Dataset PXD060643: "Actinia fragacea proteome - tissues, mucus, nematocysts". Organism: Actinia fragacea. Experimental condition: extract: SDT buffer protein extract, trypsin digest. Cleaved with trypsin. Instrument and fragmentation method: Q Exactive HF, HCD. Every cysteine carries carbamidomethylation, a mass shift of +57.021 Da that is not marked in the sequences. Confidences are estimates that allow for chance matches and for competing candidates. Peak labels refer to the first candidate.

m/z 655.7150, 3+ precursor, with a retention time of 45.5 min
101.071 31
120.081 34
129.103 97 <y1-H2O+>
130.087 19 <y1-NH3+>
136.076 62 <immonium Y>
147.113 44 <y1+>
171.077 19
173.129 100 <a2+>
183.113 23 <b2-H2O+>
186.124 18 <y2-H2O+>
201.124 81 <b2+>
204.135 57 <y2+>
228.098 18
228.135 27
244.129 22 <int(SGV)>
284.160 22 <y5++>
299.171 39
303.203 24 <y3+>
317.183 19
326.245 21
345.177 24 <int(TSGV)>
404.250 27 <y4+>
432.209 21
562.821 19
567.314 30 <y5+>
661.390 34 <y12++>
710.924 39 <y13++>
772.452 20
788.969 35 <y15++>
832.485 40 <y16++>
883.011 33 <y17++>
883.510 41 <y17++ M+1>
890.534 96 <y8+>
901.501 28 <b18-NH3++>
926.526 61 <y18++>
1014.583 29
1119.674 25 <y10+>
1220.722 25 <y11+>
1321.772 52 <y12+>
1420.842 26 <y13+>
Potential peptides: {"ISTSGVVTTTKPLIYTVGK": 0.99}
Formula: C89H153N21O28 | Monoisotopic mass: 1964.1194 Da | Mass error: +1.9 ppm | Bond coverage: 14 of 18 | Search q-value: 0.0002 | Source protein: Protocadherin-like protein (LOC116305706, A0A6P8J133) | Protein positions: 74-92 | Measured neutral mass: 1964.123 Da | Order taken from the database: G5-V6, T10-K11, P12-I14